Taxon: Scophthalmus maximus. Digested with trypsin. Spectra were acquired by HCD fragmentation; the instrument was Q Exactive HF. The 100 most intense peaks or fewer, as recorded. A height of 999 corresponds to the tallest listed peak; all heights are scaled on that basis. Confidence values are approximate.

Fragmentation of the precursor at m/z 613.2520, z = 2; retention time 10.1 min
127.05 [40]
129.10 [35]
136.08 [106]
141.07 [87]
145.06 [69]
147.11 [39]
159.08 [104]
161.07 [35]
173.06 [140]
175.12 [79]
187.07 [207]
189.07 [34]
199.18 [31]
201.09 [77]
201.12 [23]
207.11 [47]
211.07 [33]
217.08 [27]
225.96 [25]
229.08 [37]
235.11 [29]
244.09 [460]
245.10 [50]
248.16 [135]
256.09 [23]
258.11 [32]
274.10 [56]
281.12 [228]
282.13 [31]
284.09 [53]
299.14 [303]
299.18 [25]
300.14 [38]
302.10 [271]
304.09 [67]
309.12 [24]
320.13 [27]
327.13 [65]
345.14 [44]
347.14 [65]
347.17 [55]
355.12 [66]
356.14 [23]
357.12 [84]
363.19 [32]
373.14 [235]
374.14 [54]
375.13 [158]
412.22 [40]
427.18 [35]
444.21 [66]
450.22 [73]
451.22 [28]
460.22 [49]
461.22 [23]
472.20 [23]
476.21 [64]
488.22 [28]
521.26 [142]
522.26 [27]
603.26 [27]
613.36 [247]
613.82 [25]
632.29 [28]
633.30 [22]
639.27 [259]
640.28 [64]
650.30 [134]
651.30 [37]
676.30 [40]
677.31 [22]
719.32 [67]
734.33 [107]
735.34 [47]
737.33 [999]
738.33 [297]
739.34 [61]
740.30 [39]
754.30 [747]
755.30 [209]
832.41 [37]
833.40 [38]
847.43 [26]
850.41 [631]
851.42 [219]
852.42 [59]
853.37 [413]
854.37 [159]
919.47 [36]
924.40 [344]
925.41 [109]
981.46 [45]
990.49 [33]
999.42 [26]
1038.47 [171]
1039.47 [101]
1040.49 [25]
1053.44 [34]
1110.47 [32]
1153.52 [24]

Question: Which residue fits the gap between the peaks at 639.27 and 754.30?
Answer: Peak-to-peak difference 115.03; matches aspartate (D), residue mass 115.03.

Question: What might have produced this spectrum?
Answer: N(+0.98)GEAVDYEGDR
Certainty: 99%
Other possibilities: -

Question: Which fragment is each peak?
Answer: 754.30 [y6], 853.37 [y7], 924.40 [y8], 302.10 [b3], 639.27 [y5], 373.14 [b4], 755.30 [y6 isotope], 854.37 [y7 isotope], 173.06 [b2], 925.41 [y8 isotope], 136.08 [immonium Y], 175.12 [y1], 145.06 [a2], 355.12 [b4-H2O], 640.28 [y5 isotope], 476.21 [y4], 274.10 [a3], 374.14 [b4 isotope], 284.09 [b3-H2O], 345.14 [a4], 427.18 [y7++], 1053.44 [y9], 1110.47 [y10], 258.11 [internal GEA], 472.20 [b5]

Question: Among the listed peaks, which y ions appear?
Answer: y1, y4, y5, y6, y7, y8, y9 and y10.